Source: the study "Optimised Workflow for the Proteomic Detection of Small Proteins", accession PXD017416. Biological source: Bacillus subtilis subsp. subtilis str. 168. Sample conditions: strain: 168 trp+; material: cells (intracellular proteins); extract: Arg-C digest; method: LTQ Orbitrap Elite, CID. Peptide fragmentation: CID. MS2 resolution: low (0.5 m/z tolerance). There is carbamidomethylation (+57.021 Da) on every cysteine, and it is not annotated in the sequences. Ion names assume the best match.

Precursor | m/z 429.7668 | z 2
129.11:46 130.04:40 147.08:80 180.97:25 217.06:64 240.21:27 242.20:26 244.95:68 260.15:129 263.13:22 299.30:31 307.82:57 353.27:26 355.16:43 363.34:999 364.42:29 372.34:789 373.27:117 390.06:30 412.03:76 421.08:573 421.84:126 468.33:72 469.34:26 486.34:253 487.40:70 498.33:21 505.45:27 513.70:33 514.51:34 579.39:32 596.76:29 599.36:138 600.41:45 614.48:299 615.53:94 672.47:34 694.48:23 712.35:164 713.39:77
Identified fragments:
y1-H2O	129.11
y1	147.08
a2	217.06
y2-H2O	242.20
y2	260.15
y5^2+	307.82
b3-H2O	355.16
y6-H2O^2+	363.34
y6^2+	372.34
y3	373.27
p-H2O^2+	421.08
y4	486.34
y4 isotope	487.40
b5	599.36
b5 isotope	600.41
y5	614.48
y5 isotope	615.53
b6-H2O	694.48
b6	712.35
b6 isotope	713.39
First choice: DEKIILK (0.99)
PTMs: none; Calculated monoisotopic mass: 857.5222 Da; Cleavages seen: 6 of 6; Protein match: Transition state regulatory protein AbrB (abrB, P08874); Cleavage: one end was not made by the enzyme; Residues whose order the peaks leave open: none